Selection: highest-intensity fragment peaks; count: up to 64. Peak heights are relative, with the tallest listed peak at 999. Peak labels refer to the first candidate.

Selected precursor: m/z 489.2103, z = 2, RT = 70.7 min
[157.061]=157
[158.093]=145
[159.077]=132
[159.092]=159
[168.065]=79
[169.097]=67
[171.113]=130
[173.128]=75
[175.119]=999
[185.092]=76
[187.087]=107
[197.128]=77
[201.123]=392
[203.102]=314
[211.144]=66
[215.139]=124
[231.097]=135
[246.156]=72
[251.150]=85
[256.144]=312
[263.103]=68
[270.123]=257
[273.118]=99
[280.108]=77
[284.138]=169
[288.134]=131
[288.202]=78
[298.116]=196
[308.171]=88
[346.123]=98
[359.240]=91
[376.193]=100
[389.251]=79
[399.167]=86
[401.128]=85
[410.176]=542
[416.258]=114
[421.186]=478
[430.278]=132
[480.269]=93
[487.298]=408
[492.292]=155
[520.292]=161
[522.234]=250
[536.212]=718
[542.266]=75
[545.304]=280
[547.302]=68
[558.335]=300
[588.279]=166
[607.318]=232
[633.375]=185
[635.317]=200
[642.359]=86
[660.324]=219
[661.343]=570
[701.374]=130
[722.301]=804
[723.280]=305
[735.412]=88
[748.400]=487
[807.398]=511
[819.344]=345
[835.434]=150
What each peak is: y1 175.119, y3 421.186, y4 536.212, y6 819.344, y6++ 410.176, b2 159.077, y1-NH3 158.093, y2-NH3 273.118, int. PWD 399.167, imm(W) 159.092
Putative IDs:
1) SAPWDMDR: 99%
Modifications: none | Molecular formula: C41H60N12O14S | Error: -1.2 ppm | Intensity explained: 27% | Measured neutral mass: 976.406 Da | Residues whose order the peaks leave open: S1-A2, P3-W4, M6-D7
Probably mixed in: TEDLMTIR [z=2] - b2 231.097, y2 288.202, b3 346.123, y3 389.251, y4 520.292, y5 633.375, y6 748.400

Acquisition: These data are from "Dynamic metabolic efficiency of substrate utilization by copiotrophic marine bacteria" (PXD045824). The study's record names Alteromonas macleodii and Ruegeria pomeroyi DSS-3. Sample details: strain: DSS-3; material: cells; medium: acetate. Digest: trypsin. Spectrometer: Orbitrap Fusion.